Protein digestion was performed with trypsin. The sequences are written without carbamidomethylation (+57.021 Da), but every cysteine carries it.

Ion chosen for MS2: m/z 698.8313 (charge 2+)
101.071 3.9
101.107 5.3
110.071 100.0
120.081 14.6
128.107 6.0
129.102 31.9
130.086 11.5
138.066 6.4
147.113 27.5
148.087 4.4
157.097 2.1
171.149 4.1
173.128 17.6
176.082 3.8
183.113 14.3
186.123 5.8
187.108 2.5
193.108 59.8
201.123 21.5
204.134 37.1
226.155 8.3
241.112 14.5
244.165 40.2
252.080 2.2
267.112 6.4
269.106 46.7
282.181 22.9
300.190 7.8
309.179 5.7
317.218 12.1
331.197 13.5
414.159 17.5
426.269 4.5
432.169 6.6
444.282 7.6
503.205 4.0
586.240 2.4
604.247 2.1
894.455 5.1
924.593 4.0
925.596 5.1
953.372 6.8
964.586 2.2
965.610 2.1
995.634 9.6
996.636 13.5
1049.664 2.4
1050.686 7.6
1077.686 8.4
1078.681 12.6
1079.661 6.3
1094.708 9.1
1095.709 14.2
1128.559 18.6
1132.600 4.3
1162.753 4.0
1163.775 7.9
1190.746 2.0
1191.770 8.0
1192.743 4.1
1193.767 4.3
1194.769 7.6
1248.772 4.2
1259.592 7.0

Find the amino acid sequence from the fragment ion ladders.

For precursor m/z 698.8313 and charge 2+: neutral mass 1395.648 Da.

We read the y series from the C-terminus, starting from water plus a proton (19.018):
y1 147.113: +128.095 = K
y2 244.165: +97.052 = P
y3 331.197: +87.032 = S
y4 444.282: +113.085 = L/I
y(n) 894.455: +450.173 = an unread stretch
y(n) 1128.559: +234.104 = maybe A + Y, or F + S, or H + P; order not shown
y(n) 1259.592: +131.033 = M
What remains between the final y ion and the whole peptide (MH+)? 137.06 = H

Here is the b series, read from the N-terminus and starting from a proton (1.007):
b2 269.106: +268.099 = maybe H + M; order not shown
b3 432.169: +163.063 = Y
b4 503.205: +71.036 = A
b5 604.247: +101.042 = T
b(n) 953.372: +349.125 = maybe W + Y; order not shown

Putting the steps together: HMYAT[gap 349.125]LSPK. This is not a full sequence. Leu and Ile weigh the same, so both are written L.

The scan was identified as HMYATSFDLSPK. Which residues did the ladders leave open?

349.125: SFD, 349.127 by calculation
Whole peptide: calculated 1395.649 Da, measured 1395.648.

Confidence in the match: 0.99
Identified fragments:
101.107 → Imm-K
110.071 → Imm-H
120.081 → Imm-F
129.102 → y1-H2O
130.086 → y1-NH3
147.113 → y1
226.155 → y2-H2O
241.112 → a2
244.165 → y2
269.106 → b2
331.197 → y3
414.159 → b3-H2O
426.269 → y4-H2O
432.169 → b3
444.282 → y4
503.205 → b4
586.240 → b5-H2O
604.247 → b5
894.455 → y8
953.372 → b8
1128.559 → y10
1259.592 → y11
Apparently also in the isolation window: VTVVAARPGLIIGK, charge 2, m/z 697.45; its peaks: b2 201.123, y2 204.134, b3 300.190, y3 317.218, y9 924.593, b10 964.586, y10 995.634, y11 1094.708, y12 1193.767